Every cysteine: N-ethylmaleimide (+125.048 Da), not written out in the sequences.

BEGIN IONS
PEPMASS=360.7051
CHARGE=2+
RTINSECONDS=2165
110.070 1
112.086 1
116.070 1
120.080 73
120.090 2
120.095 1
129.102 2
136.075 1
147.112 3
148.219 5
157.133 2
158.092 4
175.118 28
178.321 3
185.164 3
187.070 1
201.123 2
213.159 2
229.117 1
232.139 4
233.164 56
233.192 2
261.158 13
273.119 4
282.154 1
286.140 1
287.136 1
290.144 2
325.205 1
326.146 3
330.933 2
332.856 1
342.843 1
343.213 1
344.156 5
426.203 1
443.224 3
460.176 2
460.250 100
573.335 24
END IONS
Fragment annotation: 120.080 -> F immonium, 129.102 -> y1-H2O, 147.112 -> y1, 201.123 -> y2-NH3, 233.164 -> a2, 261.158 -> b2, 443.224 -> y5-NH3, 460.250 -> y5, 573.335 -> y6
Candidate: FLGNAAK
ID confidence: 60%
Observed mass: 719.396 Da

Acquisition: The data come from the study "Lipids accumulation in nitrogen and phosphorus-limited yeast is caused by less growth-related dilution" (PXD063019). Organisms in this study: Yarrowia lipolytica and Rhodotorula toruloides. The sample: strain: IFO0880; material: cells; method: label-free data-dependent acquisition, Orbitrap Fusion Lumos. The digestion used trypsin. The data were collected using HCD fragmentation.